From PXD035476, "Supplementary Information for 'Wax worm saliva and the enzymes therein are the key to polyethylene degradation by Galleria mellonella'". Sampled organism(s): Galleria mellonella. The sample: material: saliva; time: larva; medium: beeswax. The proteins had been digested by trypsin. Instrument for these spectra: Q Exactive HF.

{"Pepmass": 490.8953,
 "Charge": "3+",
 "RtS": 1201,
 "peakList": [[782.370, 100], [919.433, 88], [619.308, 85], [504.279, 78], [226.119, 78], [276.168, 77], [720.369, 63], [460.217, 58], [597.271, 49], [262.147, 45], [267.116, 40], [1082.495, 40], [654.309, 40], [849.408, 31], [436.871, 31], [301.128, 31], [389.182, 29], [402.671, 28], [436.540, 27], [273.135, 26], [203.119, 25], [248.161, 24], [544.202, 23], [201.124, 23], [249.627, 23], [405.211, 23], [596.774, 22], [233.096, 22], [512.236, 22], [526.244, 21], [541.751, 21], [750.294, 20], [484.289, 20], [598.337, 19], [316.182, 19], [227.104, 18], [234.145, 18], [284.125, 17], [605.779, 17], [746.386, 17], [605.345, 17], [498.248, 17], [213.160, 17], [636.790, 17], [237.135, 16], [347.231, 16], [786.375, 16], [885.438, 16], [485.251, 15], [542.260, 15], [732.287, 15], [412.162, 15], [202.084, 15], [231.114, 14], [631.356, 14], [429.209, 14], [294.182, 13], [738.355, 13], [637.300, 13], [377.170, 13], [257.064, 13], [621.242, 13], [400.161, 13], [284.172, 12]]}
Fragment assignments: 226.119 internal PQ, 273.135 internal YH-CO, 276.168 y2, 301.128 internal YH, 389.182 b3, 405.211 y3, 436.540 y10+++, 436.871 y10+++ M+1, 460.217 y7++, 504.279 y4, 526.244 internal PQYH, 541.751 y8++, 596.774 y9-H2O++, 597.271 y9-NH3++, 605.779 y9++, 619.308 y5, 654.309 y10++, 782.370 y6, 919.433 y7, 1082.495 y8
Sequence: YPQYHYDVETR
How sure: confident
Next best: none in contention
Modifications: none | Molecular formula: C67H91N17O21 | Calculated mass: 1469.6575 Da | Error: +4.4 ppm | Matched intensity: 52% | Bond coverage: 9 of 10 | Taxon: Galleria mellonella | Measured neutral mass: 1469.664 Da | Specificity: one end was not made by the enzyme | Order not fixed by the main ion series: T10-R11